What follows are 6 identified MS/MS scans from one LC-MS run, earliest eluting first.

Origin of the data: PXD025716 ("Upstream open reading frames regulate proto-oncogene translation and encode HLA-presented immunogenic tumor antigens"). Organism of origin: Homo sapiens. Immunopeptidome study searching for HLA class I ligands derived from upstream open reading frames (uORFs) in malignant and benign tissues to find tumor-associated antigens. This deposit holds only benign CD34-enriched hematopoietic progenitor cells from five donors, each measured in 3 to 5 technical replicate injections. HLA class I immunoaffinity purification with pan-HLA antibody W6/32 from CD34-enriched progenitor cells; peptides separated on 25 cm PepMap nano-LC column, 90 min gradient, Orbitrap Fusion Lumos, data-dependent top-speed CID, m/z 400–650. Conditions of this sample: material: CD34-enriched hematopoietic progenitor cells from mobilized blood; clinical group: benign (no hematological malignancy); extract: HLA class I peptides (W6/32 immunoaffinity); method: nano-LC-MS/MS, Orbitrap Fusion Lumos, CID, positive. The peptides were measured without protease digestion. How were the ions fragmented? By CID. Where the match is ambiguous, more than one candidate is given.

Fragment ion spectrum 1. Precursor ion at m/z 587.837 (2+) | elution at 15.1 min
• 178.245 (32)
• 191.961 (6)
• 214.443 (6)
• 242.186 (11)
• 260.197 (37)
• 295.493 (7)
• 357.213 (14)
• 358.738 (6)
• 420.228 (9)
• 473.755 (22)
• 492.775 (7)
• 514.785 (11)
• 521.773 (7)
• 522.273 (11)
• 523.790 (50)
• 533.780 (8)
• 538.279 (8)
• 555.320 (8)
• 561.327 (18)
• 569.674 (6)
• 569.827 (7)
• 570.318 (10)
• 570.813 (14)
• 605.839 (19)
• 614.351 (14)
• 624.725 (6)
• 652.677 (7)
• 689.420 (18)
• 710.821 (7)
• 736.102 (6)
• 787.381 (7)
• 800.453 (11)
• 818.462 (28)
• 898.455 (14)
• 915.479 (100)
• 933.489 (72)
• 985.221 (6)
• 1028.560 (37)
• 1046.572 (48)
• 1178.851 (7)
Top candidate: KIDEKTAELK (99%)
Cleavages seen: 7 of 9 | Protein: Kinetochore protein Nuf2 (NUF2, Q9BZD4) | Order taken from the database: T6-E8
Fragment ions: 242.186 = b2 | 260.197 = y2 | 357.213 = b3 | 514.785 = b9^2 | 523.790 = y9^2 | 561.327 = y5 | 614.351 = b5 | 689.420 = y6 | 800.453 = y7-H2O | 818.462 = y7 | 898.455 = b8-NH3 | 915.479 = b8 | 933.489 = y8 | 1028.560 = b9 | 1046.572 = y9

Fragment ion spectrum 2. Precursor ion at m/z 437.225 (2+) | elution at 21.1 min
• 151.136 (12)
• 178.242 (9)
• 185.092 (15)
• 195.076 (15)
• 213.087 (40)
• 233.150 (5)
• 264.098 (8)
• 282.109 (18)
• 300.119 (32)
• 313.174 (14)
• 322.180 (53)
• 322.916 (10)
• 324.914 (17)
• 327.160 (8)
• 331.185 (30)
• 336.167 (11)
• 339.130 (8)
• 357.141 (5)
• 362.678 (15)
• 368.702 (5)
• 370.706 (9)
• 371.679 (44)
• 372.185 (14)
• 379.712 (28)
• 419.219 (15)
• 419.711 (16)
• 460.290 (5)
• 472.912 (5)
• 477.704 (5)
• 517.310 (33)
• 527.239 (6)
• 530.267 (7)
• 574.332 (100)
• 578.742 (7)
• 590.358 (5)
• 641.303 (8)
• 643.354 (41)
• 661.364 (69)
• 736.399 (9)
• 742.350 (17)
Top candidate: DPSGGRATL (99%)
Cleavages seen: 7 of 8 | Order taken from the database: R6-A7
Fragment ions: 185.092 = a2 | 195.076 = b2-H2O | 213.087 = b2 | 233.150 = y2 | 282.109 = b3-H2O | 300.119 = b3 | 322.180 = y7-H2O^2 | 331.185 = y7^2 | 339.130 = b4-H2O | 357.141 = b4 | 370.706 = y8-H2O^2 | 371.679 = b8^2 | 379.712 = y8^2 | 460.290 = y4 | 517.310 = y5 | 574.332 = y6 | 641.303 = b7 | 643.354 = y7-H2O | 661.364 = y7 | 742.350 = b8

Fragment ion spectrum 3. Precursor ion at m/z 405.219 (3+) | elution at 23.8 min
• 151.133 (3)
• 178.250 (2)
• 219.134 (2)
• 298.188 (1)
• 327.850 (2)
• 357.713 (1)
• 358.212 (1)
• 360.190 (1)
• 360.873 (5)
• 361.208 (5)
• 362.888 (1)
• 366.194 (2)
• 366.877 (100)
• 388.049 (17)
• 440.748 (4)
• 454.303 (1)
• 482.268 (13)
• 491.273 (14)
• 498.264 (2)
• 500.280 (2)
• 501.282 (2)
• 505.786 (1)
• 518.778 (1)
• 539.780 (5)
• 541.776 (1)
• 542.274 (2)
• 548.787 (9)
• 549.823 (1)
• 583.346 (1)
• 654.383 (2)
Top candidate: DPRHGRYLTV (90%)
Cleavages seen: 5 of 9 | Order taken from the database: R3-R6, Y7-L8
Fragment ions: 219.134 = y2 | 360.190 = b6^2 | 366.877 = y9^3 | 498.264 = b8^2 | 501.282 = y8^2 | 539.780 = b9-H2O^2 | 548.787 = b9^2 | 549.823 = y9^2

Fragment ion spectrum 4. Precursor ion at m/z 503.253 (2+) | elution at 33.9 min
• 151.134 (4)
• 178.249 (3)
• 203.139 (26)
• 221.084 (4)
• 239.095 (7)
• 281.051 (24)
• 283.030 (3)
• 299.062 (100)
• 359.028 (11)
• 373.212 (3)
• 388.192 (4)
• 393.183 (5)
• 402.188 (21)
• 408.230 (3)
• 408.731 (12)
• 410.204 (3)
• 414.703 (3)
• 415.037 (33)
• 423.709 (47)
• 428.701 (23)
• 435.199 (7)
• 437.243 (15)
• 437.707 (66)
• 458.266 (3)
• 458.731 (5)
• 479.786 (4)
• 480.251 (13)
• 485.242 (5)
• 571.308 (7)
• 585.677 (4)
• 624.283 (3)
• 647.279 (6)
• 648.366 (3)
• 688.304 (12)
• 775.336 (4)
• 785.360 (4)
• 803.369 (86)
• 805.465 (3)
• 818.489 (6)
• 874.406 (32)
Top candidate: APHEPDGVAL (90%)
Cleavages seen: 4 of 9 | Order taken from the database: A1-E4, P5-D6, G7-V8
Fragment ions: 203.139 = y2 | 393.183 = b8-H2O^2 | 402.188 = b8^2 | 410.204 = y8-H2O^2 | 428.701 = b9-H2O^2 | 435.199 = b4 | 437.707 = b9^2 | 458.731 = y9-H2O^2 | 571.308 = y6 | 647.279 = b6 | 785.360 = b8-H2O | 803.369 = b8 | 874.406 = b9

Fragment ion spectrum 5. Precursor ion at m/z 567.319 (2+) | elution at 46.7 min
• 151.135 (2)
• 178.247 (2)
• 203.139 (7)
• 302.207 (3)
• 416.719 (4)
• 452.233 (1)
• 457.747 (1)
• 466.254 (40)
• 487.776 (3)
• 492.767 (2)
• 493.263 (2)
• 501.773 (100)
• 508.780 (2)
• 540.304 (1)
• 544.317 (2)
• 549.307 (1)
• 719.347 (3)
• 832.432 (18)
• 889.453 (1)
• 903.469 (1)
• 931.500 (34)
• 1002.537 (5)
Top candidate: RPSSQYIVAL (90%)
Cleavages seen: 4 of 9 | Order taken from the database: R1-Y6
Fragment ions: 203.139 = y2 | 302.207 = y3 | 416.719 = b7^2 | 466.254 = b8^2 | 492.767 = b9-H2O^2 | 493.263 = b9-NH3^2 | 501.773 = b9^2 | 719.347 = b6 | 832.432 = b7 | 931.500 = b8 | 1002.537 = b9

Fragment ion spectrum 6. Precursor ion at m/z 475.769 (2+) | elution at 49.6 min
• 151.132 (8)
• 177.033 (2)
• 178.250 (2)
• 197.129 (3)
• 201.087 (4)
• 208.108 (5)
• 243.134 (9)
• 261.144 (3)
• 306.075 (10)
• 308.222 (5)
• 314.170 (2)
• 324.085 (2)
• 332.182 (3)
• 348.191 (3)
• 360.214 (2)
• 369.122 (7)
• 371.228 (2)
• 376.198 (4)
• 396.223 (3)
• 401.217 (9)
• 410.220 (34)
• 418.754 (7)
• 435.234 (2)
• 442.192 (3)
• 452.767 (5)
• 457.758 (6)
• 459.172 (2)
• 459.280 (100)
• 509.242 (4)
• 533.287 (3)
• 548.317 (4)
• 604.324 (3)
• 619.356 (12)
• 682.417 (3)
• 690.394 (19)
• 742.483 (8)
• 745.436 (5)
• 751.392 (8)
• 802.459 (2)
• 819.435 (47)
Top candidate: SPLHLAAEL (99%)
Cleavages seen: 5 of 8 | Protein: Arf-GAP with GTPase, ANK repeat and PH domain-containing protein 2 (AGAP2, Q99490) | Order taken from the database: S1-H4
Fragment ions: 243.134 = y2-H2O | 261.144 = y2 | 314.170 = y3-H2O | 332.182 = y3 | 401.217 = b8-H2O^2 | 410.220 = b8^2 | 435.234 = b4 | 548.317 = b5 | 619.356 = b6 | 690.394 = b7 | 819.435 = b8